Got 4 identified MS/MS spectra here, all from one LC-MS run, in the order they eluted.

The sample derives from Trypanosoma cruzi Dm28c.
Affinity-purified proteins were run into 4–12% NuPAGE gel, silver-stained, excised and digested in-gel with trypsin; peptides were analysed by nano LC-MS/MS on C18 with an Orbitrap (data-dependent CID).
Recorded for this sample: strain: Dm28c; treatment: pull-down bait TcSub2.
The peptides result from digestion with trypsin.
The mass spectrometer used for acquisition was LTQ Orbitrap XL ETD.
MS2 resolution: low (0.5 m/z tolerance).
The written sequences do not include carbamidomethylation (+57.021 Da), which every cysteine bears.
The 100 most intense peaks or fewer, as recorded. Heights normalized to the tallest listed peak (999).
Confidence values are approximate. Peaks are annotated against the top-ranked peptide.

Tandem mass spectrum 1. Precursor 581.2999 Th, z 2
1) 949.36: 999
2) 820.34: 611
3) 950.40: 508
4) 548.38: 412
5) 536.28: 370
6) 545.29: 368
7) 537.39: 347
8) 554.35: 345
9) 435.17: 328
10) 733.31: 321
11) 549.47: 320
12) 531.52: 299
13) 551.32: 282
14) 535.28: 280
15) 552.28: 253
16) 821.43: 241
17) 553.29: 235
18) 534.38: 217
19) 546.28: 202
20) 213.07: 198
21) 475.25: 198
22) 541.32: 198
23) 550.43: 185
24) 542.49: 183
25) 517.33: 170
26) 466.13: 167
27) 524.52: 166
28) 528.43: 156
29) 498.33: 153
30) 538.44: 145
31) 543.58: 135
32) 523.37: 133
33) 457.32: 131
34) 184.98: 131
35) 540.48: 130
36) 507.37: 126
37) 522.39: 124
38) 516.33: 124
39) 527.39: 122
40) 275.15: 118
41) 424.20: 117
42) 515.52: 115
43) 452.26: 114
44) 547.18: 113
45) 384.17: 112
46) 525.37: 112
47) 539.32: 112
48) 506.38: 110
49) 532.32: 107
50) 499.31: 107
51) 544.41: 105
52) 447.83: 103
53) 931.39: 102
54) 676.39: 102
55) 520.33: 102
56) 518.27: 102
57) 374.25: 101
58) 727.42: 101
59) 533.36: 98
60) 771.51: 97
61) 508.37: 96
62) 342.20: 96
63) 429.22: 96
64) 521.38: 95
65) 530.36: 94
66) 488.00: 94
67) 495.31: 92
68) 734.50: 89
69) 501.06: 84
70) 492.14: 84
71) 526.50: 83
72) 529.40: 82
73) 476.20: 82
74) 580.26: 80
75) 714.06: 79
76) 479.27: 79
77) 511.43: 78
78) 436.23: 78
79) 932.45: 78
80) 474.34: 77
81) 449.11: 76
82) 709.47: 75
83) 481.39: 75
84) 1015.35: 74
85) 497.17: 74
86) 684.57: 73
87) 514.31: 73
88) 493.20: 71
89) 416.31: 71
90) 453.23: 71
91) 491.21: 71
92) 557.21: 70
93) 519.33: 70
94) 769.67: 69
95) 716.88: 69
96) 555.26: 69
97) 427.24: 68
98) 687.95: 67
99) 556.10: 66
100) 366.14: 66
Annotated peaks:
213.07 → b2
275.15 → y3
342.20 → b3
429.22 → b4
435.17 → y4
436.23 → y4 13C
475.25 → y9^2
548.38 → y5
676.39 → y6
709.47 → b7-H2O
727.42 → b7
733.31 → y7
734.50 → y7 13C
820.34 → y8
821.43 → y8 13C
931.39 → y9-H2O
949.36 → y9
950.40 → y9 13C
1015.35 → b10
Top candidate: LVESGQLCGAK
Conf.: 0.99
Modified residues: only the fixed ones
Chemical formula: C48H84N14O17S
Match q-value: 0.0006

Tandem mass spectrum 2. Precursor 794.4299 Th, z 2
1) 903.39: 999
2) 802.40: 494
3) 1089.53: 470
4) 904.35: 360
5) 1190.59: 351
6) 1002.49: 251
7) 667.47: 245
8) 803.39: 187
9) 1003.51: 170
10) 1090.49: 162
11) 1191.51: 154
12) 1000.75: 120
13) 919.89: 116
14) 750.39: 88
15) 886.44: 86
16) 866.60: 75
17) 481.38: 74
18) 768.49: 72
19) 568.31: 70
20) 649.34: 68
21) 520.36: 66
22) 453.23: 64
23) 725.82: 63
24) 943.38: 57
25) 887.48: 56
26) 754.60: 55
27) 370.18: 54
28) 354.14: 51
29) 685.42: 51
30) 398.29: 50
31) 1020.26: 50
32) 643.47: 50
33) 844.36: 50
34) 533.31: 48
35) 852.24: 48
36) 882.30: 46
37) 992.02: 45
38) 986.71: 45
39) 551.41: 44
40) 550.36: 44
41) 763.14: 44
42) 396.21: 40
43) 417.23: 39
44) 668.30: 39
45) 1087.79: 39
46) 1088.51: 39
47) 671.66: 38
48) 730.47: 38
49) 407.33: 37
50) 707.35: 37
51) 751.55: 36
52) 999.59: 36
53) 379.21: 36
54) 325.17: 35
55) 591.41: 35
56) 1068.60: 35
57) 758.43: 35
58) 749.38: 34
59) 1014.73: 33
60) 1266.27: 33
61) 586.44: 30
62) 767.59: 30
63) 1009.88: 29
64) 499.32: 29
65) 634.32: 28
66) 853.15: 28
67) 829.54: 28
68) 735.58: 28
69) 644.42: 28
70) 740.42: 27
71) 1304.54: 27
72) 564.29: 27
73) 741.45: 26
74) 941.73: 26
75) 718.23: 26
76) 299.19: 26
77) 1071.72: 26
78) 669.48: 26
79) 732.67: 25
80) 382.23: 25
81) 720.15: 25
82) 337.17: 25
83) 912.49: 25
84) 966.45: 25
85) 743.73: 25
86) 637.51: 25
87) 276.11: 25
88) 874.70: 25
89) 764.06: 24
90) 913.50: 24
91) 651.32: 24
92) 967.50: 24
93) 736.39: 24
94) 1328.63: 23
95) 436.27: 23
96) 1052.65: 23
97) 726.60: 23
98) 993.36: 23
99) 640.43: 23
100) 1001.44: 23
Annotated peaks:
276.11 → y2
370.18 → a5
398.29 → b5
499.32 → b6
520.36 → y4
568.31 → b7-H2O
667.47 → b8-H2O
668.30 → b8-H2O 13C
685.42 → b8
758.43 → a9
768.49 → b9-H2O
802.40 → y7
803.39 → y7 13C
886.44 → y8-NH3
887.48 → y8-NH3 13C
903.39 → y8
904.35 → y8 13C
1002.49 → y9
1003.51 → y9 13C
1068.60 → b12
1089.53 → y10
1090.49 → y10 13C
1190.59 → y11
1191.51 → y11 13C
Top candidate: VGAGLTSVTPNALMTR
Conf.: 0.99
Modified residues: none
Chemical formula: C67H118N20O22S
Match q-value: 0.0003

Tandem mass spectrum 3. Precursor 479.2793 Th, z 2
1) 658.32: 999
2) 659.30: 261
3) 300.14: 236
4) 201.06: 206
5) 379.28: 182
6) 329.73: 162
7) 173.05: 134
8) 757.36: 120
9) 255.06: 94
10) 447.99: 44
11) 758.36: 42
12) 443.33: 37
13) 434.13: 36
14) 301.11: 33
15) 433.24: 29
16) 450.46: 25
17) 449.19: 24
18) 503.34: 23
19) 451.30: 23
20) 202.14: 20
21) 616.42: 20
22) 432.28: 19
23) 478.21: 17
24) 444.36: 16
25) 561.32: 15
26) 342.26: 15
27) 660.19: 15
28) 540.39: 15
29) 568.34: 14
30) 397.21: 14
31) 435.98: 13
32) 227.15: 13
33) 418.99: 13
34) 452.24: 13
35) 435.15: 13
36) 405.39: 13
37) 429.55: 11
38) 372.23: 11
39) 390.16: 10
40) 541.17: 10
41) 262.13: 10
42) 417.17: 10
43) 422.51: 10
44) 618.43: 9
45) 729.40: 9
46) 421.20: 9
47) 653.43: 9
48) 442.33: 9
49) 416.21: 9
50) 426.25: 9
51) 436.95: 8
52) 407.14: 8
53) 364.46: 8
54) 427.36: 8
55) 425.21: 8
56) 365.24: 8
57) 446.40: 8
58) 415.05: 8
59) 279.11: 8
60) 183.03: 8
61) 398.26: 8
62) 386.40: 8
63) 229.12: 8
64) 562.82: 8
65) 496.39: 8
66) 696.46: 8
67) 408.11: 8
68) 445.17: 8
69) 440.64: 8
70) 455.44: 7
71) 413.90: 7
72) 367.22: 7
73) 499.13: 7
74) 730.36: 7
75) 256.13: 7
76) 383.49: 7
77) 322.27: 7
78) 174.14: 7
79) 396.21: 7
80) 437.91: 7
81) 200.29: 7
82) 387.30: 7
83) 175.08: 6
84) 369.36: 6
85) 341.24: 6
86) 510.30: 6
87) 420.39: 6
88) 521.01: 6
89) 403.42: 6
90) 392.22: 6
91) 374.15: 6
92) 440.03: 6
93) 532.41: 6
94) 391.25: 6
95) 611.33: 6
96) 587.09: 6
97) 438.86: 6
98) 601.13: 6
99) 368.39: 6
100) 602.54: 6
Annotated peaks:
173.05 → a2
201.06 → b2
300.14 → b3
329.73 → y5^2
379.28 → y6^2 or b4-H2O
658.32 → y5
659.30 → y5 13C
757.36 → y6
758.36 → y6 13C
Top candidate: SLVPLWSR
Conf.: 0.99
Modified residues: none
Chemical formula: C45H72N12O11
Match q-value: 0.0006

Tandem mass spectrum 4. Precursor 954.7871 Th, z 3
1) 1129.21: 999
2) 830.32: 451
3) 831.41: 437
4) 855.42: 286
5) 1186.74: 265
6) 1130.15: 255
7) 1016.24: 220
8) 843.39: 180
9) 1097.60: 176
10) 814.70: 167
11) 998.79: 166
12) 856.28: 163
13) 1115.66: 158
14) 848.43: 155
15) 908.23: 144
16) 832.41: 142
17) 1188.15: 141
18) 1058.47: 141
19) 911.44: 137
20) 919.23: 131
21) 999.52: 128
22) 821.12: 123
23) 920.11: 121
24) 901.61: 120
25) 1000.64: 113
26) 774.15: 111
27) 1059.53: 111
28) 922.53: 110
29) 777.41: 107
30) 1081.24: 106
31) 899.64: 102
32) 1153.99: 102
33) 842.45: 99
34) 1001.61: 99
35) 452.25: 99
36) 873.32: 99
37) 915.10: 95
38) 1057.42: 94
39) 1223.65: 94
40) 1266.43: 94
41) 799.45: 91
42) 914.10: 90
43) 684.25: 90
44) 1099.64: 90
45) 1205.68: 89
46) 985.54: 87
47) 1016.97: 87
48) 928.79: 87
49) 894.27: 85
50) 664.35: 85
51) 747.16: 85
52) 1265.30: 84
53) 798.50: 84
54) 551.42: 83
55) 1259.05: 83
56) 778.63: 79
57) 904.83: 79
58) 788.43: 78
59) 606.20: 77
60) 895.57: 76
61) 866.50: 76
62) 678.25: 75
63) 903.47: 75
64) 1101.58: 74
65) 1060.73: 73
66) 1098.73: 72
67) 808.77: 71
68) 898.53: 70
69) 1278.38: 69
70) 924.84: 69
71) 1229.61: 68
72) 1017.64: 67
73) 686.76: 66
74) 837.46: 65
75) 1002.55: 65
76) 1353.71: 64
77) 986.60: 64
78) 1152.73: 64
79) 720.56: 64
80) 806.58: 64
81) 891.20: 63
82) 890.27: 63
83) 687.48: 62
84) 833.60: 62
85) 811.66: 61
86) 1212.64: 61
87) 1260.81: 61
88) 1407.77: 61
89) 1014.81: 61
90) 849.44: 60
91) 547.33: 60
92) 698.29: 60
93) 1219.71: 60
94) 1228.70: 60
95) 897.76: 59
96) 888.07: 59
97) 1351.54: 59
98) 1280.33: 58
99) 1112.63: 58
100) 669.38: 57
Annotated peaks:
452.25 → y7^2
547.33 → y4
606.20 → b6
664.35 → y11^2
855.42 → y15^2
903.47 → y7
915.10 → b18-H2O^2
999.52 → y8-NH3 or y18^2
1097.60 → y9-H2O
1098.73 → y9-H2O 13C
1115.66 → y9
1129.21 → y20^2
1186.74 → y21^2
1228.70 → y10
1280.33 → b24^2
Top candidate: GEGSCDPYTGEPGDIVIVLEQVKDER
Conf.: 0.99
Modified residues: only the fixed ones
Chemical formula: C121H192N32O46S
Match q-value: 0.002